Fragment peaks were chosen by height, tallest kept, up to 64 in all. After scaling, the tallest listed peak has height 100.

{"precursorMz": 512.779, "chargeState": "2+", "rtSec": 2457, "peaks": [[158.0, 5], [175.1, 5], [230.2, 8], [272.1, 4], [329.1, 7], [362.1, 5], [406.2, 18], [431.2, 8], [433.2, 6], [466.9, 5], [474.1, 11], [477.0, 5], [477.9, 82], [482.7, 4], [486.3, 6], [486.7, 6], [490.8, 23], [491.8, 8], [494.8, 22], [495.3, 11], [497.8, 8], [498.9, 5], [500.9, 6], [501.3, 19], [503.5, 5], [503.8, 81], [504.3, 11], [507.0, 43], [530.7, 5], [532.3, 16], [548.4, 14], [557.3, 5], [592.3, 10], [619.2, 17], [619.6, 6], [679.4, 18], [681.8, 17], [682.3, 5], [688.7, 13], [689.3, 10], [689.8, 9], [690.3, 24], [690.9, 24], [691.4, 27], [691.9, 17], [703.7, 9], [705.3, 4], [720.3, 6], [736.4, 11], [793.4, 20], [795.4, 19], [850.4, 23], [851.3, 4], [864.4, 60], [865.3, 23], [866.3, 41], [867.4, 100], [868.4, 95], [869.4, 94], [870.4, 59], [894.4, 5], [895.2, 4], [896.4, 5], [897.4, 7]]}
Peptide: (tmtpro)-TWSGGGR [0.90]
Calculated monoisotopic mass: 1023.5422 Da; Protein's organism: Streptomyces formicae; Neutral mass: 1023.543 Da
Fragment matches: parent-H2O^2 = 503.8, b6 = 850.4, b5 = 793.4, b1 = 406.2, b3 = 679.4, y6 = 619.2, b4 = 736.4, b2 = 592.3, y4-NH3 = 329.1, y5 = 433.2, y1 = 175.1, y1-NH3 = 158.0, b6+i = 851.3, y3-NH3 = 272.1

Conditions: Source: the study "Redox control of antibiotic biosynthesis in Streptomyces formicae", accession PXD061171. The sample originates from Streptomyces formicae. Sample conditions: material: whole-cell biomass; medium: SFM agar; time: 5 days growth. The proteins underwent trypsin digestion. Note that the data were acquired on Orbitrap Eclipse with CID fragmentation. Fragment m/z values are accurate only to about 0.5.